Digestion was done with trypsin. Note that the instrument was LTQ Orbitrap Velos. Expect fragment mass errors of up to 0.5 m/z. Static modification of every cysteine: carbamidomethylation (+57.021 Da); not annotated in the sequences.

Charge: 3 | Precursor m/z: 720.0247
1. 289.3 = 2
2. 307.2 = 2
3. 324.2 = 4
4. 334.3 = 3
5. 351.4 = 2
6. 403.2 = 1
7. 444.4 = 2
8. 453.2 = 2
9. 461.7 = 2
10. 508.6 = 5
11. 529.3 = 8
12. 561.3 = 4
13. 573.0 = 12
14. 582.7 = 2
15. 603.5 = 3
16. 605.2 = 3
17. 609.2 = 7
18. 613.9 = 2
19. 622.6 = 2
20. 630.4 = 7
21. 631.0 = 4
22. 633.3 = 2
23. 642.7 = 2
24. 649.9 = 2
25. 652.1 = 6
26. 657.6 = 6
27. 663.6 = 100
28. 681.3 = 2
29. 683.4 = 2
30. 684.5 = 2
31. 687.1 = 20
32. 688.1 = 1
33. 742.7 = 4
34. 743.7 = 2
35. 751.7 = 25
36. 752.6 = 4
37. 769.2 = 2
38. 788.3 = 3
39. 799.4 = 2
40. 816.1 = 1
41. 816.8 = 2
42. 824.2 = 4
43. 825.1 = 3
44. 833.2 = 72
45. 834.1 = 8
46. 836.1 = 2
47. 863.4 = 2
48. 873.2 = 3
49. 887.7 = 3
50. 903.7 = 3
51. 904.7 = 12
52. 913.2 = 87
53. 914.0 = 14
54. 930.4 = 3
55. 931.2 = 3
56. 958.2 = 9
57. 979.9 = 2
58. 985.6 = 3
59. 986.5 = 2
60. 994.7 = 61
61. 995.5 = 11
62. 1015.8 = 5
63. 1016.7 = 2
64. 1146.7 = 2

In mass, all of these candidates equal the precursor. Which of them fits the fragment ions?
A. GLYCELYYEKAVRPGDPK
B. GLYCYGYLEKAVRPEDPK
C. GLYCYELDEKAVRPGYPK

Chosen: C (GLYCYELDEKAVRPGYPK).

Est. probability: 0.99
Peak labels:
  334.3 b3+
  508.6 y9++
  561.3 y5+
  573.0 y10++
  630.4 y11++
  663.6 y16+++
  687.1 y12++
  751.7 y13++
  833.2 y14++
  887.7 y8+
  913.2 y15++
  958.2 b16++
  994.7 y16++
  1015.8 y9+
  1016.7 y9+ isotope